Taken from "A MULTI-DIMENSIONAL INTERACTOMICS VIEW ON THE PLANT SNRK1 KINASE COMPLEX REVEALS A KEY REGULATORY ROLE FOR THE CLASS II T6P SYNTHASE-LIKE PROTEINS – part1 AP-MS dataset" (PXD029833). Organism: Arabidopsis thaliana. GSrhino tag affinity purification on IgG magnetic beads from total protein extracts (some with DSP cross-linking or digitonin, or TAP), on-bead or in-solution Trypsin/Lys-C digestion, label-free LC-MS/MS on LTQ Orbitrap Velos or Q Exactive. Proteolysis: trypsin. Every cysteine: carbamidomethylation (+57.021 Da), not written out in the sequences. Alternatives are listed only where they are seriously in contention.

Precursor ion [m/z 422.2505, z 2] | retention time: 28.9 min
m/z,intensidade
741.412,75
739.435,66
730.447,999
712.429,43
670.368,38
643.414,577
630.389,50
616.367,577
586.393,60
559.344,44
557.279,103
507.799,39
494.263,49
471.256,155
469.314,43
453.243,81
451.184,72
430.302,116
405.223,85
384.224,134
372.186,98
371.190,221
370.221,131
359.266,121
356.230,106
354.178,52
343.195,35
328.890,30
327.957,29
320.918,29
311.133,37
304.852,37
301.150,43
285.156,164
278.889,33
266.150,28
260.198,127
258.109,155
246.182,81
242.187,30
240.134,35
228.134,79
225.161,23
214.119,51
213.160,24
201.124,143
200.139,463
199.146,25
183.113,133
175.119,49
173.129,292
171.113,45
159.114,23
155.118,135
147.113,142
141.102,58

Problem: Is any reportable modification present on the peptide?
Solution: Nope.

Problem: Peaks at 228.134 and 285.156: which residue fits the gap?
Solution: The residue matching the gap of 57.022 is glycine (G), residue mass 57.021.

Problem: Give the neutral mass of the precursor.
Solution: The m/z less the proton mass (1.00728), all multiplied by 2, is 842.486 Da.

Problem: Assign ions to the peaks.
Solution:
| m/z | ion |
|---|---|
| 147.113 | y1 |
| 200.139 | a2 |
| 228.134 | b2 |
| 246.182 | y2 |
| 258.109 | internal GAE |
| 285.156 | b3 |
| 359.266 | y3 |
| 371.190 | internal IGAE |
| 559.344 | y5 |
| 616.367 | y6 |
| 712.429 | y7-NH3 |

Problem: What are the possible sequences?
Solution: NIGAELVK 90%
Likely also present: LSGGVAVIK, 2+, precursor 422.27. Ions: b2 201.124, y2 260.198, y4 430.302, y6 586.393, y7 643.414, y8 730.447